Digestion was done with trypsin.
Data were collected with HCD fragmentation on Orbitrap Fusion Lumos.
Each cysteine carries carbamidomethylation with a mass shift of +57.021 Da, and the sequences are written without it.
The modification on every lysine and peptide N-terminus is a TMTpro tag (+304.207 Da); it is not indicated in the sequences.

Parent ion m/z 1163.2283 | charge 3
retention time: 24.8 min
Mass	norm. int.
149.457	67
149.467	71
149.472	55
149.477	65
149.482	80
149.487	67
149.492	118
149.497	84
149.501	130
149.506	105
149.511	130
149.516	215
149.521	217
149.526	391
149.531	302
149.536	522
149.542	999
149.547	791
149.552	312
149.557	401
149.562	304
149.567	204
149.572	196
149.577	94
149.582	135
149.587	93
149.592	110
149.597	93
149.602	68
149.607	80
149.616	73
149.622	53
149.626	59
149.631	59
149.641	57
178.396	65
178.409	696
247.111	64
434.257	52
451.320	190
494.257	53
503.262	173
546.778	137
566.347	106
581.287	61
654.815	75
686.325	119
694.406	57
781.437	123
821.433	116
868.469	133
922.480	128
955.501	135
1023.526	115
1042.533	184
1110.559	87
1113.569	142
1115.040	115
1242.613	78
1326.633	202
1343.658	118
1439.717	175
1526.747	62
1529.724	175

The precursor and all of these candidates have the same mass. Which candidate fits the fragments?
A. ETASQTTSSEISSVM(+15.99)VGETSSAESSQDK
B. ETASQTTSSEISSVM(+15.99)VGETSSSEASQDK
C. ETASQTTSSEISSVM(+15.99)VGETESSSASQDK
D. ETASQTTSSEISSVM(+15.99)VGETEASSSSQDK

D = ETASQTTSSEISSVM(+15.99)VGETEASSSSQDK. Matched b and y ions stand at 16 for A, 15 for B, 16 for C and 19 for D.

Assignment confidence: 0.99
Peak assignments: 451.320 = y1, 566.347 = y2, 694.406 = y3, 781.437 = y4, 868.469 = y5, 955.501 = y6, 1042.533 = y7, 1113.569 = y8, 1242.613 = y9, 1343.658 = y10, 1529.724 = y12, 434.257 = b1, 821.433 = b5, 922.480 = b6, 1023.526 = b7, 1110.559 = b8, 1326.633 = b10, 1439.717 = b11, 1526.747 = b12